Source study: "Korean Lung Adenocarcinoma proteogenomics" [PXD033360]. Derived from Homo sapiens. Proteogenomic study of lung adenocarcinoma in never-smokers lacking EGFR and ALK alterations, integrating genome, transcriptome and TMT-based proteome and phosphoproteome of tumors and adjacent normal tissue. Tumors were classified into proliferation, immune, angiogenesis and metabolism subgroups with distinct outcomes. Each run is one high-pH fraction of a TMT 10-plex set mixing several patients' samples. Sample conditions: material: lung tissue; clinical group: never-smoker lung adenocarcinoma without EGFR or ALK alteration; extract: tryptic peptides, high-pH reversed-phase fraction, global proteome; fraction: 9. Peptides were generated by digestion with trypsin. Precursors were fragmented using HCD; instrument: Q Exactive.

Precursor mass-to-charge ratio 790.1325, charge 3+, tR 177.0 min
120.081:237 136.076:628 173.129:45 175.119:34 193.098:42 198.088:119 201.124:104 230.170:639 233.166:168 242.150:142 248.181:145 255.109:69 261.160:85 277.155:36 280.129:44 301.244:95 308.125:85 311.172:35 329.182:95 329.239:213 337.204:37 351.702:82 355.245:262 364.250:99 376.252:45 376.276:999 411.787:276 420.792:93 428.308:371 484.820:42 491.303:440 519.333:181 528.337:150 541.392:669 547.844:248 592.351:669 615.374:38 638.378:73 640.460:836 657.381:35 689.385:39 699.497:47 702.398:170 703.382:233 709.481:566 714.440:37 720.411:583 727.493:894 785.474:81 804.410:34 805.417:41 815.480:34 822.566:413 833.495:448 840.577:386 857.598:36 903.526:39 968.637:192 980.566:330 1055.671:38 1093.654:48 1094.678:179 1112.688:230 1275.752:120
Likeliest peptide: [TMT6plex]-VVLVSLQSGYLFIQTDK[TMT6plex] [0.99]
Modifications: a TMT 6/10/11-plex tag on the N-terminus and a TMT 6/10/11-plex tag on K17 | Elemental formula: C105[13C]8H184N22[15N]2O30 | Error: -2.6 ppm | Matched intensity: 83% | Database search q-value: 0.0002 | From protein: Complement C3 (C3, P01024) | Protein's organism: Homo sapiens | Precursor neutral mass: 2367.376 Da | Residues the ladder does not order: none
Annotated peaks:
y1 376.276
b5 727.493
b4 640.460
y3 592.351
b3 541.392
intact tag 230.170
immonium Y 136.076
y4 720.411
b5-H2O 709.481
y5 833.495
y2 491.303
b6-H2O 822.566
b6 840.577
b2 428.308
y6 980.566
immonium F 120.081
y4-NH3 703.382
b9 1112.688
b1 329.239
b7 968.637
b9-H2O 1094.678
y4-H2O 702.398
internal LF-CO 233.166
internal LQ 242.150
b10 1275.752
internal SL 201.124
internal SLQ 329.182
a1 301.244
internal LF 261.160
internal SGY 308.125
y4-H2O(2+) 351.702
y7 1093.654
a5 699.497
internal SL-CO 173.129
b8 1055.671
internal YL 277.155
internal SLQ-H2O 311.172
y5-H2O 815.480